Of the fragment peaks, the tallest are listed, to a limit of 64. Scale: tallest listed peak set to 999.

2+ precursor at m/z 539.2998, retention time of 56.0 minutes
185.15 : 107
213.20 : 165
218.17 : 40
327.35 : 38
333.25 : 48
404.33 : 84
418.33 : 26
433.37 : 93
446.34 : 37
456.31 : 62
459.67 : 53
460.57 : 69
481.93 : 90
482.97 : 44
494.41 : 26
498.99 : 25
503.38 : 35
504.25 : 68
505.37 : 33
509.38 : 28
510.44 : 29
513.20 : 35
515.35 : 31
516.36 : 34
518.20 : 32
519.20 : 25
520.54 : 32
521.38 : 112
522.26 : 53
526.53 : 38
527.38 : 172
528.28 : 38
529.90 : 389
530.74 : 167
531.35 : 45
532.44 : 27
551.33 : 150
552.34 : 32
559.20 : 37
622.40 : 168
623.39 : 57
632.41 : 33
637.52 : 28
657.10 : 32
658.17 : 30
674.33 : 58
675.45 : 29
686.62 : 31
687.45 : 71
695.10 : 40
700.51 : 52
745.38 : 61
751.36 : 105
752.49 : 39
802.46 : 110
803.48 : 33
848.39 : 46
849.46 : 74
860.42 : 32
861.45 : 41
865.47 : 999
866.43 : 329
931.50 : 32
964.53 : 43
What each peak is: 865.47 y8, 529.90 parent-H2O++, 866.43 y8 isotope, 527.38 b5, 622.40 y6, 213.20 b2, 551.33 y5, 185.15 a2, 751.36 y7, 433.37 y8++, 404.33 y4, 456.31 b4, 674.33 b6, 623.39 y6 isotope, 964.53 y9, 218.17 y2, 752.49 y7 isotope, 327.35 b3, 528.28 b5 isotope, 552.34 y5 isotope, 860.42 b8, 931.50 b9, 675.45 b6 isotope, 509.38 b5-H2O
ID: IVNEAFSVAK
Chance of being right: 99%
PTMs: none
Molecular formula: C49H80N12O15
Calculated monoisotopic mass: 1076.5866 Da
Matched intensity: 63%
Backbone bonds with an ion: 8 of 9

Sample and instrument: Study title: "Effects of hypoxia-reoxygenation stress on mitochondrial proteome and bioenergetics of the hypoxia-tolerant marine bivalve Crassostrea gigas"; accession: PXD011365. This sample is of Magallana gigas origin. The digest was prepared with trypsin. The fragmentation method was CID. Low-resolution MS/MS; allow 0.5 m/z on fragment masses.